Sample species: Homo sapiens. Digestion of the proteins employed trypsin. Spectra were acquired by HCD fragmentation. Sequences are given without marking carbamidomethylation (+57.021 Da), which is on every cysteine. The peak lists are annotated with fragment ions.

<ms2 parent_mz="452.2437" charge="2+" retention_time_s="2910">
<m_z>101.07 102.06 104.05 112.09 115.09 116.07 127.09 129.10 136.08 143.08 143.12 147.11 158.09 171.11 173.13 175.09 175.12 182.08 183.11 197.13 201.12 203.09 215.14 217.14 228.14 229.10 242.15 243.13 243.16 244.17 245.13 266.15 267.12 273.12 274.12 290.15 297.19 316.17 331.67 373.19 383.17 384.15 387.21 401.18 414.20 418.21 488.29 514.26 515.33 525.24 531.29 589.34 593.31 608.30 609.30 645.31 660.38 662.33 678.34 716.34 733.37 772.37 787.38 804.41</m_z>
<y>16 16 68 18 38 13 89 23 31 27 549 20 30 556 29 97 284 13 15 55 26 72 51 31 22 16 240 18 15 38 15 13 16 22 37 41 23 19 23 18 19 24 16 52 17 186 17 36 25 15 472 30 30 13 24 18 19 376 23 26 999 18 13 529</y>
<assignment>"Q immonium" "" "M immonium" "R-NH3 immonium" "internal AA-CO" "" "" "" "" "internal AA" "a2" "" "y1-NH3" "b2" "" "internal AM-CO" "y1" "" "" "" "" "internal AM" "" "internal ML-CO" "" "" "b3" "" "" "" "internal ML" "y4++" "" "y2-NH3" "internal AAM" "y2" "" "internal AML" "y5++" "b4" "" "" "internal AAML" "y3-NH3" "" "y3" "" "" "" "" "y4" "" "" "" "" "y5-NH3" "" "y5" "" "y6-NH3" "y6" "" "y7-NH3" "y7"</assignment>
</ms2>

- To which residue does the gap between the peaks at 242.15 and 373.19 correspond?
  Peak-to-peak difference 131.04; matches methionine (M), residue mass 131.04.

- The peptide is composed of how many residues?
  8 amino acid residues.

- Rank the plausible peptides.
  {"VAAMLQDR": "99%"}